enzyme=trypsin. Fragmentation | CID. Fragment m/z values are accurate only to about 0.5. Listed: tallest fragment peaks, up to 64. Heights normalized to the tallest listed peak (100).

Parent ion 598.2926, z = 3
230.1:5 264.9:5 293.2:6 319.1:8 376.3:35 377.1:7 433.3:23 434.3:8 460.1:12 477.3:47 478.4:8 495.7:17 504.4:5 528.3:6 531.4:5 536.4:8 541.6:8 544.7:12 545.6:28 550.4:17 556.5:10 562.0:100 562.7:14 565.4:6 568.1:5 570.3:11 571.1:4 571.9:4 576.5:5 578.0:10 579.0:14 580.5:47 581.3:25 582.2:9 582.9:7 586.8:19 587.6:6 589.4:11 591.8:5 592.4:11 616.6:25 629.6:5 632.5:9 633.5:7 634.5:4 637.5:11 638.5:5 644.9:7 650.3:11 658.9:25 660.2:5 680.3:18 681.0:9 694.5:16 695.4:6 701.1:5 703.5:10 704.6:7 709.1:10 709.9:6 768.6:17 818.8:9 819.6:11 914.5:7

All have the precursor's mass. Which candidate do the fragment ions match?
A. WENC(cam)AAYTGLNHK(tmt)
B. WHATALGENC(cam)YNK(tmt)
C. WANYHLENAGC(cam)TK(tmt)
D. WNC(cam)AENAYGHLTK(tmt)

(C)
Matched b and y ions per candidate: 3 for A, 6 for B, 13 for C and 4 for D.

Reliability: confident, 99%
Ions assigned:
y2+: 477.3
y1+: 376.3
b11++: 658.9
b9++: 550.4
y11++: 768.6
y4+: 694.5
b10++: 579.0
y3+: 637.5
parent-H2O+++: 592.4
y2+ iso1: 478.4
y1+ iso1: 377.1
b7+: 914.5
y4+ iso1: 695.4
y3+ iso1: 638.5
a2+: 230.1